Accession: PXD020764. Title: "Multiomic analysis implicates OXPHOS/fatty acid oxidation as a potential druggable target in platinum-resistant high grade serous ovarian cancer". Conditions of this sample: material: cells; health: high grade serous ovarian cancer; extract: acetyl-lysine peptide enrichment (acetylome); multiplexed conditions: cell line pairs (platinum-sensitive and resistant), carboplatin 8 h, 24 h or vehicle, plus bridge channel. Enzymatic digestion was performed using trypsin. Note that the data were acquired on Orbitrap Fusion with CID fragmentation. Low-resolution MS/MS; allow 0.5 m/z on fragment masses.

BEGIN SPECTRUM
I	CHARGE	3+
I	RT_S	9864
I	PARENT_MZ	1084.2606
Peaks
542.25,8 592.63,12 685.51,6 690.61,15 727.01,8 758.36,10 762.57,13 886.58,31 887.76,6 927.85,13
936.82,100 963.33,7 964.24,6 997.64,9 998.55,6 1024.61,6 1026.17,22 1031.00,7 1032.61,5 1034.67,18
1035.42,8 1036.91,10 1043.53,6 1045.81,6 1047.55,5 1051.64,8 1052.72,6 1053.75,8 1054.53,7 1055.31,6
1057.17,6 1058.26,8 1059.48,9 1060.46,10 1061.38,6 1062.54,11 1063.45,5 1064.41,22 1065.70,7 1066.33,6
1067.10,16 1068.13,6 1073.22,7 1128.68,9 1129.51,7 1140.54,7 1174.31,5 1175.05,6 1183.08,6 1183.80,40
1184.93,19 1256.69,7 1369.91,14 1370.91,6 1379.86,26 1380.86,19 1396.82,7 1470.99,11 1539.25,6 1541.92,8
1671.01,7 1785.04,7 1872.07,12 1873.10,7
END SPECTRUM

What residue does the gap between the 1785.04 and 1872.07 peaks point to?
Subtraction gives 87.03, which matches the residue mass of serine (S) (87.03).

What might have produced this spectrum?
[TMT6plex]-QAIINDLMQLTAENSPVTPVGAQK[Acetyl]TALR [0.99]

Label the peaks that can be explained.
936.82 b15^2+
1183.80 y11
886.58 y8
1379.86 y13
1184.93 y11 isotope
1380.86 y13 isotope
1034.67 b17^2+
690.61 y13^2+
1369.91 b10
927.85 b15-H2O^2+
1872.07 b15
592.63 y11^2+
1062.54 y20^2+
1470.99 b11
758.36 y6
997.64 b7
1128.68 b8
1541.92 b12
1671.01 b13
1065.70 y10-NH3
1129.51 b8 isotope
1785.04 b14
1873.10 b15 isotope
1256.69 b9
1370.91 b10 isotope
887.76 y8 isotope
998.55 b7 isotope
1174.31 b20-H2O^2+

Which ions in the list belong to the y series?
y6, y8, y11, y13 and y20.

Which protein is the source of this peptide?
Nuclear receptor coactivator 2 (NCOA2, Q15596), residues 837 to 864.

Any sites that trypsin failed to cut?
The peptide contains none.